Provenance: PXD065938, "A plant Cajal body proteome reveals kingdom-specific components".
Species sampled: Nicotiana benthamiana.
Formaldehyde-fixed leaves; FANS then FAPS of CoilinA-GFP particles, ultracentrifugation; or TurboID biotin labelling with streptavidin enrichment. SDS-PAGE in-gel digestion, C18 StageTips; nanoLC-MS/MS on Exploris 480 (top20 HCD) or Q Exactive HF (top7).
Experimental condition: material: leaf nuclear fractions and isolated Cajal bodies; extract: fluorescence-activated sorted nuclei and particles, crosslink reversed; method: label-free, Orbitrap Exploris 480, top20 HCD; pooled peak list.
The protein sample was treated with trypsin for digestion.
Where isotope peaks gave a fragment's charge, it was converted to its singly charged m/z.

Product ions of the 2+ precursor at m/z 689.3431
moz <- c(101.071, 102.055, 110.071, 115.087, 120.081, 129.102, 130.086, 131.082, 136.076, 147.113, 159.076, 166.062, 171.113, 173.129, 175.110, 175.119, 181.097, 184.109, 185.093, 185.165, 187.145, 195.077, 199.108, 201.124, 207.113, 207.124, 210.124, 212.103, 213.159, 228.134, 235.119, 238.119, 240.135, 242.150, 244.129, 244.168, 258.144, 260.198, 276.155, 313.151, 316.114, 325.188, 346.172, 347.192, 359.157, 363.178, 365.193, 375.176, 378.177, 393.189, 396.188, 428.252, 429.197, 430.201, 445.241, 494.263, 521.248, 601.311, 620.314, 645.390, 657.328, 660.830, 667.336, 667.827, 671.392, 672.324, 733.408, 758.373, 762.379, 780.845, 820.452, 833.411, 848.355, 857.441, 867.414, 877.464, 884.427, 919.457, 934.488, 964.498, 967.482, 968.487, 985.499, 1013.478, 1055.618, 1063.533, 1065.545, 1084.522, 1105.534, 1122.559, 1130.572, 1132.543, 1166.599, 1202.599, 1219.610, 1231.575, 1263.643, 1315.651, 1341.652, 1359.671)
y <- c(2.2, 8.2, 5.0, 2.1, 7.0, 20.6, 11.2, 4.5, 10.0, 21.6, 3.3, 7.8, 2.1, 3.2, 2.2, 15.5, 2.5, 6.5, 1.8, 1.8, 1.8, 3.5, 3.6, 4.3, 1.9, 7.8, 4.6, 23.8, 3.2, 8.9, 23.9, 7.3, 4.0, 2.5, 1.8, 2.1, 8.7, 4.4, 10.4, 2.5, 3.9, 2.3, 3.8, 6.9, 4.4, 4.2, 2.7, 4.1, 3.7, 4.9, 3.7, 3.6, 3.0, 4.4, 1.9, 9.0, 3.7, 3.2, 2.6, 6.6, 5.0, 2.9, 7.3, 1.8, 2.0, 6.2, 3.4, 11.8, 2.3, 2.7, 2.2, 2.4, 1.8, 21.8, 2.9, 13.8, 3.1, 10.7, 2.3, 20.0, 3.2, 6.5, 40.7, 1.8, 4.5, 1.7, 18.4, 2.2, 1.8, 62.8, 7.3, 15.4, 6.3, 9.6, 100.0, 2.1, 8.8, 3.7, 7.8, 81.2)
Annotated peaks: 147.113: y(1) +K | 276.155: y(2) +E | 347.192: y(3) +A | 494.263: y(4) +F | 657.328: y(5) +Y | 758.373: y(6) +T | 857.441: y(7) +V | 985.499: y(8) +Q | 1122.559: y(9) +H | 1219.610: y(10) +P | 660.830: y(11)^2+ +T | 159.076: b(2) +GT | 393.189: b(4) +PH | 521.248: b(5) +Q | 620.314: b(6) +V | 884.427: b(8) +TY | 1231.575: b(11) +FAE | 129.102: y(1)-18 | 130.086: y(1)-17 | 258.144: y(2)-18 | 967.482: y(8)-18 | 1105.534: y(9)-17 | 238.119: b(3)-18 | 375.176: b(4)-18 | 1013.478: b(9)-18 | 1084.522: b(10)-18 | 131.082: a(2) | 228.134: a(3) | 365.193: a(4) | 171.113: internal-TP-28 | 173.129: internal-VT-28 | 181.097: internal-TP-18 | 199.108: internal-TP | 201.124: internal-VT | 207.124: internal-PH-28 | 235.119: internal-PH | 363.178: internal-PHQ | 101.071: imm Q | 102.055: imm E | 110.071: imm H | 120.081: imm F | 136.076: imm Y
Candidate sequences: {"GTPHQVTYFAEK": "99%"}
Formula: C63H92N16O19; Monoisotopic mass: 1376.6725 Da; Precursor error: -0.6 ppm; Bond coverage: 11 of 11; Precursor neutral mass: 1376.672 Da; Order not fixed by the main ion series: none